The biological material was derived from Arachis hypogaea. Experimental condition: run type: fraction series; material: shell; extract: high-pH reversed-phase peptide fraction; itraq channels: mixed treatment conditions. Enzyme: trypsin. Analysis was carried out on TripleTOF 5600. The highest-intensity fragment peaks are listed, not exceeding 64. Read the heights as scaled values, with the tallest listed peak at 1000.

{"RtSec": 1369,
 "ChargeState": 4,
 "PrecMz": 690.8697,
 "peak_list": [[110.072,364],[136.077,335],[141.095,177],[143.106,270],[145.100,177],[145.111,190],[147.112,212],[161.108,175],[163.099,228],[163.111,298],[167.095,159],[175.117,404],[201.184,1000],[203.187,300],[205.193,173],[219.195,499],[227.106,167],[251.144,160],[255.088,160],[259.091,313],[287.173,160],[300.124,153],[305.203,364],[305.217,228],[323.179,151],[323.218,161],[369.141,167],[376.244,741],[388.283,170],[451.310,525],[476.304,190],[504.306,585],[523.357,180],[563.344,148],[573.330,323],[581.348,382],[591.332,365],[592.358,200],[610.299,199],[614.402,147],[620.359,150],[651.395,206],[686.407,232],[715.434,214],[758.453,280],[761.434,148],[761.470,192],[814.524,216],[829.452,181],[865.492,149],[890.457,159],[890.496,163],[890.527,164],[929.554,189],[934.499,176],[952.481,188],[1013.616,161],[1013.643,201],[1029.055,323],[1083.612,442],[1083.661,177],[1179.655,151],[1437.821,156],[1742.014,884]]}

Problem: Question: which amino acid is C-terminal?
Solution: R (arginine).

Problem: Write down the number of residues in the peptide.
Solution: Peptide length = 20 residues.

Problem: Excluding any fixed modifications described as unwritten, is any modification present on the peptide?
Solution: Affirmative: an iTRAQ 8-plex tag on the N-terminus and an iTRAQ 8-plex tag on K10.

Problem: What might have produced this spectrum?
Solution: [iTRAQ8plex]-AQSLGEEPEK[iTRAQ8plex]GPDVTQVLVR (0.99)

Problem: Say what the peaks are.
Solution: y(1) at 175.117; y(5) at 614.402; y(6) at 715.434; y(7) at 814.524; y(8) at 929.554; y(10) at 1083.612; y(11)^2 at 758.453; y(13) at 1742.014; y(13)^3 at 581.348; y(16)^2 at 1029.055; b(1) at 376.244; b(2) at 504.306; b(3) at 591.332; b(5) at 761.434; b(6) at 890.496; b(3)-18 at 573.330; a(2) at 476.304; a(3) at 563.344; precursor-18^4 at 686.407

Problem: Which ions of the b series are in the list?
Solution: b1, b2, b3, b5 and b6.

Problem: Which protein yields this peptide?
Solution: Plant UBX domain-containing protein (Ahy_B09g097346, A0A444XPI5), residues 384 to 403; the same sequence is also encoded elsewhere (other genes: 1).

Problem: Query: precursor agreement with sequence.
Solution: Calculation gives m/z 690.8892, hence an error of -28.3 ppm.

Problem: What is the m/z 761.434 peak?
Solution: Ion: b(5). m/z: 761.434. Corresponds to the first 5 residues (AQSLG), charge 1+.